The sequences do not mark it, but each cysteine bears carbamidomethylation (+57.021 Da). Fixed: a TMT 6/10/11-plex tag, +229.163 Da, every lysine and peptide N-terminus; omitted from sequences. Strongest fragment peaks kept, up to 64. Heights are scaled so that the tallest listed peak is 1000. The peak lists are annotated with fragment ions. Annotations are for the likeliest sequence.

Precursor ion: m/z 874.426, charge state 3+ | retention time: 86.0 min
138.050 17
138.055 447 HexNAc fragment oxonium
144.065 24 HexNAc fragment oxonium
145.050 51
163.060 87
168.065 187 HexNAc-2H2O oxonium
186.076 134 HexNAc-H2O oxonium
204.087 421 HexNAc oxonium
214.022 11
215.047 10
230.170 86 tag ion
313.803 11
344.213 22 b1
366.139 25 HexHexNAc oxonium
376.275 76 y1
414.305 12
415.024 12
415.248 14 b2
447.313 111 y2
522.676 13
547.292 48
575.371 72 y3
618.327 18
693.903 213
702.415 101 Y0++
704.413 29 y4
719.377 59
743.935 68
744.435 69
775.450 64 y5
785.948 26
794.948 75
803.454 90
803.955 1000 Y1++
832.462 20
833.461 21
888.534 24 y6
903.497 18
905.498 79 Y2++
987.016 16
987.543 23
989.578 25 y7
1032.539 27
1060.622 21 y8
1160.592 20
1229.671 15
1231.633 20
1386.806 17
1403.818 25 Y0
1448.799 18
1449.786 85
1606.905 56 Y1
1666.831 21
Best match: N(+1216.42)ATLAEQAK picked at isotope +1
Match probability: 0.90
Mods: an N-glycan of composition HexNAc2Hex5 on N1
Calculated monoisotopic mass: 2619.2414 Da
Explained intensity: 72%
Backbone bonds with an ion: 8 of 8
Protein match: Hypoxia up-regulated protein 1 (HYOU1, Q9Y4L1)

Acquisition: The sample is from Homo sapiens. Sample details: material: lung tissue; clinical group: never-smoker lung adenocarcinoma without EGFR or ALK alteration; extract: tryptic peptides, high-pH reversed-phase fraction, global proteome; fraction: 6. Protease: trypsin. Which instrument and fragmentation? Q Exactive and HCD.